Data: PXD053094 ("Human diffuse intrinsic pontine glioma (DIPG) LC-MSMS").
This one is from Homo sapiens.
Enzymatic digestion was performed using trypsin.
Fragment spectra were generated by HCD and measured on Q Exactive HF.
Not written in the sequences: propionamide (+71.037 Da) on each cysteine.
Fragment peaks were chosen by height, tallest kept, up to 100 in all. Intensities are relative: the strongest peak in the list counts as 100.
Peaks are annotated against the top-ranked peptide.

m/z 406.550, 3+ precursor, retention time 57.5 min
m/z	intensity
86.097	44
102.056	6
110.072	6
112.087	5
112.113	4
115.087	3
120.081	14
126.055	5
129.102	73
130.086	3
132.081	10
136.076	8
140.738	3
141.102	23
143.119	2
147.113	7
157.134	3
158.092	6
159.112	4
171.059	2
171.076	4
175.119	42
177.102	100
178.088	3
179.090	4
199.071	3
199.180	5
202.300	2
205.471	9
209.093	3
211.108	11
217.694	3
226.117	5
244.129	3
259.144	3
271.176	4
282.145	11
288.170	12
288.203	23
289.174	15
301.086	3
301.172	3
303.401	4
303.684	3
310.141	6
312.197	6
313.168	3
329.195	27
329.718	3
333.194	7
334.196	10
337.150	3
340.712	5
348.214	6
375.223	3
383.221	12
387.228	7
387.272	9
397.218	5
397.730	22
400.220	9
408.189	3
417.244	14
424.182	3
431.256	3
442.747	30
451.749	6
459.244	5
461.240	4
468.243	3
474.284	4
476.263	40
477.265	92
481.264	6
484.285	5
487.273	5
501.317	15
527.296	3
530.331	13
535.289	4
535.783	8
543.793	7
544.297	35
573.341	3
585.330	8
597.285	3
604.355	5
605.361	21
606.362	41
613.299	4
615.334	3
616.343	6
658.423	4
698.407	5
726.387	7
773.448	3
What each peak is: 175.119 [y1], 288.203 [y2], 417.244 [y3], 530.331 [y4], 658.423 [y5], 329.718 [y5^2+], 773.448 [y6], 387.228 [y6^2+], 451.749 [y7^2+], 158.092 [y1-NH3], 271.176 [y2-NH3], 400.220 [y3-NH3], 442.747 [y7-H2O^2+], 199.071 [b2-H2O], 102.056 [a1], 86.097 [Imm-L/I], 112.087 [Imm-R-NH3]
Proposed sequence: ESVEDKLELR
Certainty: 99%
Mods: none | Theoretical neutral mass: 1216.6299 Da | Share of listed intensity explained: 21% | Backbone bonds with an ion: 7 of 9 | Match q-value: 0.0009 | Protein match: THO complex subunit 7 (THOC7, Q6I9Y2) | Protein positions: 154-163 | Organism: Homo sapiens | Residues whose order the peaks leave open: E1-V3